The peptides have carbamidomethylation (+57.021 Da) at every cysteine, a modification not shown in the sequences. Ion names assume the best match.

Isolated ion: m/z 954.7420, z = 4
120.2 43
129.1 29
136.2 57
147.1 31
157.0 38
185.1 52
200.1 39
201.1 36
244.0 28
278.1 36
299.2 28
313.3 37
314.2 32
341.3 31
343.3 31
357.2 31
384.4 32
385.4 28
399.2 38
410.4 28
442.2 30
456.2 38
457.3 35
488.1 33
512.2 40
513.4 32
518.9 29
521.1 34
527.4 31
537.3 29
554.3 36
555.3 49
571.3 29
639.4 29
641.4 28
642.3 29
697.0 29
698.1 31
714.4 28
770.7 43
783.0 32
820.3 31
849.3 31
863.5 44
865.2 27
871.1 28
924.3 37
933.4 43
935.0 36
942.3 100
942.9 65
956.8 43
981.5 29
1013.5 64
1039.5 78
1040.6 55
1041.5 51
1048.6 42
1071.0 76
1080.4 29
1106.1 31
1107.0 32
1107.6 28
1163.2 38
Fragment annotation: {"immonium F": 120.2, "immonium Y": 136.2, "a2 or y1-H2O": 157.0, "b2": 185.1, "b4": 343.3, "b5": 456.2, "b6-H2O": 537.3, "b6": 555.3, "b14++": 697.0, "y20+++": 714.4, "y19++": 1013.5, "y20++": 1071.0, "y21++": 1107.0, "y22++": 1163.2}
What it could be: {"ALTGLVAFSLAYNAVLADN[+0.9840]GQYGAAEAAGTFLRPVM[+15.9949]R": 0.35, "ALTGLVAFSLAYNAVLADNGQ[+0.9840]YGAAEAAGTFLRPVM[+15.9949]R": 0.30, "none of these": 0.35}
Positional isomers that this scan does not fully resolve.

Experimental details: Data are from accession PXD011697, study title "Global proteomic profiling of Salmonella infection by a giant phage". Source organism: Salmonella phage SPN3US. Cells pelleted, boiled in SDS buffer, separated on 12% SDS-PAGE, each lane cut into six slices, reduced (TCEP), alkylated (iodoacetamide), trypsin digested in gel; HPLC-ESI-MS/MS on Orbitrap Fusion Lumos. Recorded for this sample: material: cells; medium: M9CA medium with glucose. Peptides were produced with trypsin as the protease. The spectra were recorded on Orbitrap Fusion Lumos. Fragment masses are of low resolution, good to about 0.5 m/z.